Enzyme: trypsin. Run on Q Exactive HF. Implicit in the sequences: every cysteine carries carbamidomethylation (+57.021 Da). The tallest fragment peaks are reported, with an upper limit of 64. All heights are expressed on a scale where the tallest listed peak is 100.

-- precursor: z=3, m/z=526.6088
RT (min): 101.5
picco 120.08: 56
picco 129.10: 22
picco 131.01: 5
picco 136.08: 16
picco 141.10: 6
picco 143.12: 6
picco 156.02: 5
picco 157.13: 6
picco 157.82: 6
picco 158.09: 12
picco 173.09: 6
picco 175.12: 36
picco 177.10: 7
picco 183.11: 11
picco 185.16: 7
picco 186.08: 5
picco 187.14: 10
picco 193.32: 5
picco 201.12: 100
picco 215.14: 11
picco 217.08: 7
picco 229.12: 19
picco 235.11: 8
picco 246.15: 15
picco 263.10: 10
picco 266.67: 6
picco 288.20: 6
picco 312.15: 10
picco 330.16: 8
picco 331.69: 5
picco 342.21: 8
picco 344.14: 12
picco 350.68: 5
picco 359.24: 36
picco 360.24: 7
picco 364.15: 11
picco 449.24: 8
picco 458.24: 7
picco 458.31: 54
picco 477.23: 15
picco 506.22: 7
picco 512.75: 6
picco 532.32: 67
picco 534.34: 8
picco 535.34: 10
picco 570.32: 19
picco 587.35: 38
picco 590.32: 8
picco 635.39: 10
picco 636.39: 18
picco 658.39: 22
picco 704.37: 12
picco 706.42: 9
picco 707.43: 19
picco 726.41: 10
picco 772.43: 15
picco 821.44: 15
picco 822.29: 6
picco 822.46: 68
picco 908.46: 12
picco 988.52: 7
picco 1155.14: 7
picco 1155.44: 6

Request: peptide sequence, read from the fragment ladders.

Charge 3+ and m/z 526.6088 put the neutral mass of the precursor at 1576.805 Da.

y ions: C-terminus first, starting mass water plus a proton (19.018):
y1 175.12: +156.10 = R
y2 246.15: +71.03 = A
y3 359.24: +113.09 = L/I
y4 458.31: +99.07 = V
y5 587.35: +129.04 = E
y6 658.39: +71.04 = A
y7 772.43: +114.04 = N
Remaining mass between the last y ion and MH+: 805.38 = a stretch that the mass alone does not identify

b series, reading in from the N-terminus, initial value a proton (1.007):
b2 215.14: +214.13 = possibly L/I + T
b3 330.16: +115.02 = D
b4 477.23: +147.07 = F
b5 590.32: +113.09 = L/I

Between the cleavages of b 590.32 and y 772.43, by the precursor mass: 216.07 = possibly D + T, or E + S

Putting the steps together: [214.13]DFL[216.07]NAEVLAR. This is not a full sequence. L stands for leucine or isoleucine, which have the same mass.

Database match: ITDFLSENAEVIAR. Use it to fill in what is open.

IT accounts for the 214.13 gap (calc. 214.132).
SE accounts for the 216.07 gap (calc. 216.075).
Total: 1576.810 Da calculated, 1576.805 Da from the precursor.

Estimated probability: 0.99
Assigned peaks: imm. F at 120.08; y1-17 at 158.09; y1 at 175.12; a2 at 187.14; b2 at 215.14; y2 at 246.15; b3-18 at 312.15; b3 at 330.16; y3-17 at 342.21; y3 at 359.24; TDF internal at 364.15; a4 at 449.24; y4 at 458.31; b4 at 477.23; y5-17 at 570.32; y5 at 587.35; b5 at 590.32; y6 at 658.39; y7 at 772.43
Apparently also in the isolation window: NKVDIVGFGDPIFR, charge 3, m/z 526.29; its peaks: y4 at 532.32; y6 at 704.37; b7 at 726.41; y8 at 908.46